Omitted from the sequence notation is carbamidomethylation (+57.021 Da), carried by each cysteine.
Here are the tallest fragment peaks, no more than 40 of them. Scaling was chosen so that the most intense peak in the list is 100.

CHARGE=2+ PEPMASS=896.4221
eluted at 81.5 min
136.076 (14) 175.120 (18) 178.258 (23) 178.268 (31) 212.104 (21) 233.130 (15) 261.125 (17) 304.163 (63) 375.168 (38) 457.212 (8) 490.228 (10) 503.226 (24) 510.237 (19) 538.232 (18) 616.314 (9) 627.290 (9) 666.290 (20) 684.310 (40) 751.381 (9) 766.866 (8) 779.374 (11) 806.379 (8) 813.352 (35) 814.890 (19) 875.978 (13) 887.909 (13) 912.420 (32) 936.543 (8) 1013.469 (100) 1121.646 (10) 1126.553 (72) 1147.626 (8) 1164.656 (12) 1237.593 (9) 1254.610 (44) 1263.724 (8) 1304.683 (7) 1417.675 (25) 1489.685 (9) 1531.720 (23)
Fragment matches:
- 175.120: y1
- 304.163: y2
- 490.228: y4
- 627.290: y5
- 684.310: y6
- 813.352: y7
- 912.420: y8
- 1013.469: y9
- 1126.553: y10
- 1254.610: y11
- 1417.675: y12
- 1531.720: y13
- 814.890: y14++
- 261.125: b2
- 375.168: b3
- 538.232: b4
- 666.290: b5
- 779.374: b6
- 1237.593: y11-NH3
- 806.379: y14-NH3++
- 233.130: a2
- 510.237: a4
- 751.381: a6
- 887.909: prec-NH3++
- 212.104: internal-PN
- 503.226: internal-PNYQ
- 616.314: internal-PNYQI
- 136.076: imm(Y)
Interpretation: YPNYQITVEGHADER (very strong)
Molecular formula: C78H114N22O27
Calculated monoisotopic mass: 1790.8224 Da
Precursor error: +4.1 ppm
Cleavages seen: 13 of 14
From protein: Peptidoglycan-associated lipoprotein (omp2, Q2K4L9)
Location: 98-112
Organism: Rhizobium etli
Observed mass: 1790.830 Da
Order not shown by the fragments: A12-D13

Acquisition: Species: Rhizobium etli CFN 42. Experimental condition: strain: CFN42; material: bacteroids from root nodules; setting: symbiosis with Phaseolus vulgaris; time: 18 days post-inoculation. The peptides result from digestion with trypsin. Measured on LTQ (HCD).